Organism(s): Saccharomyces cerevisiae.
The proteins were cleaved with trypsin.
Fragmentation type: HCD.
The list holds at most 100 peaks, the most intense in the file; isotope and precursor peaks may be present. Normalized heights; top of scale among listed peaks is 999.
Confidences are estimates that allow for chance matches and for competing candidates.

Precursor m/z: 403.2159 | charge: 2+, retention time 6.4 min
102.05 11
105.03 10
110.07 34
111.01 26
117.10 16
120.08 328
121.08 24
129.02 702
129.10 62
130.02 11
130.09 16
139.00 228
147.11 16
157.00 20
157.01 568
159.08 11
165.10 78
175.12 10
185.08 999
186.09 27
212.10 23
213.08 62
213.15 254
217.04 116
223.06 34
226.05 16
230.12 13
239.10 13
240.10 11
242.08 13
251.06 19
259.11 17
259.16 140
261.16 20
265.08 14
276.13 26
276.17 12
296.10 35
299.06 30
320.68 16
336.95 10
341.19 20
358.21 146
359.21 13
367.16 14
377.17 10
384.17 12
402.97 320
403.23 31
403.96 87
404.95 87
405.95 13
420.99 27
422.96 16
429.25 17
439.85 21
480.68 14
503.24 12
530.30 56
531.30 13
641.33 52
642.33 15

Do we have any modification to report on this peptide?
No modifications to list.

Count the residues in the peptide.
7 residues in total.

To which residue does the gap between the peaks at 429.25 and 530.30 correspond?
Gap: 101.05 | Match: threonine (T) | Residue mass: 101.05

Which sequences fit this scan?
{"FQTAPNK": 0.99}

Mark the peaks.
147.11 (y1), 261.16 (y2), 358.21 (y3), 429.25 (y4), 530.30 (y5), 276.13 (b2), 129.10 (y1-H2O), 130.09 (y1-NH3), 641.33 (y6-NH3), 320.68 (y6-H2O^2), 259.11 (b2-NH3), 120.08 (imm F), 121.08 (imm F+i), 359.21 (y3+i), 531.30 (y5+i), 642.33 (y6-NH3+i)

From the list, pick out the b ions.
b2.

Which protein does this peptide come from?
Fumarate hydratase, mitochondrial (FUM1, P08417), residues 283 to 289.

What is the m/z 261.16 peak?
m/z 261.16 is y2: the last 2 residues (NK), charge 1+.

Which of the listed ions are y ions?
y1, y2, y3, y4 and y5.